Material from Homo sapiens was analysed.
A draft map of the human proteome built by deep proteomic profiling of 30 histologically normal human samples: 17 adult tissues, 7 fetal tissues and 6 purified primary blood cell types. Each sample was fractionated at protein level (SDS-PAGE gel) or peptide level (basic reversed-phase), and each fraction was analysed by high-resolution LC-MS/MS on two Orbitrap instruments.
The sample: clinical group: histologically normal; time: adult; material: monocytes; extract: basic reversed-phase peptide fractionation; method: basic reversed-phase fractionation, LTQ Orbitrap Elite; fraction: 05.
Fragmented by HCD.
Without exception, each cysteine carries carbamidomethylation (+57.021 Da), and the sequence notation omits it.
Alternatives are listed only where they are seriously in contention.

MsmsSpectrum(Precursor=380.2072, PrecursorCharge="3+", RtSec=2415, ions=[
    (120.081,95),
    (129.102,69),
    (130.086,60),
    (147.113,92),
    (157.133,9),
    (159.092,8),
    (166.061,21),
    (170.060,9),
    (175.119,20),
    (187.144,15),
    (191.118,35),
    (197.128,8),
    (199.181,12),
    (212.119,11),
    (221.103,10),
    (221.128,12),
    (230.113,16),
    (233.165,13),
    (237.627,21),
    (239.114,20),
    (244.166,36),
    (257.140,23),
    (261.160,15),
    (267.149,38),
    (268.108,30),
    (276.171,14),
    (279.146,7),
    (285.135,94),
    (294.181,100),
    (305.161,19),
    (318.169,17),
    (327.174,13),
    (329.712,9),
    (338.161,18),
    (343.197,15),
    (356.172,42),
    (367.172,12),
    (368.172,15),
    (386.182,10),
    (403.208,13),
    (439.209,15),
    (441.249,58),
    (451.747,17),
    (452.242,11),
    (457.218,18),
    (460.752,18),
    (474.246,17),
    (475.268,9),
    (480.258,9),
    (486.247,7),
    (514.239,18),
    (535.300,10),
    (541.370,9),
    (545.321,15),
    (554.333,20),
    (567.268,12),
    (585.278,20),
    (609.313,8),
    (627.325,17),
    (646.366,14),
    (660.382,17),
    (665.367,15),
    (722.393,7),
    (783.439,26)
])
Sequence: AFHTQLFFK
P(correct): 0.99
Mods: none
Elemental formula: C57H79N13O12
Matched intensity: 70%
Protein's organism: Homo sapiens
Neutral mass: 1137.600 Da
Order not fixed by the main ion series: A1-F2
Identified fragments:
* 120.081 = imm F
* 129.102 = y_1-18
* 130.086 = y_1-17
* 147.113 = y_1
* 191.118 = a_2
* 221.103 = HT-18 internal
* 221.128 = y_3^2+
* 230.113 = TQ internal
* 233.165 = LF-28 internal
* 239.114 = HT internal
* 257.140 = FH-28 internal
* 261.160 = LF internal
* 276.171 = y_2-18
* 285.135 = FH internal
* 294.181 = y_2
* 338.161 = b_3-18
* 343.197 = TQL internal
* 356.172 = b_3
* 367.172 = HTQ internal
* 368.172 = FHT-18 internal
* 386.182 = FHT internal
* 439.209 = b_4-18
* 441.249 = y_3
* 451.747 = y_7-18^2+
* 452.242 = y_7-17^2+
* 457.218 = b_4
* 460.752 = y_7^2+
* 480.258 = HTQL internal
* 514.239 = FHTQ internal
* 554.333 = y_4
* 567.268 = b_5-18
* 585.278 = b_5
* 665.367 = y_5-17
* 783.439 = y_6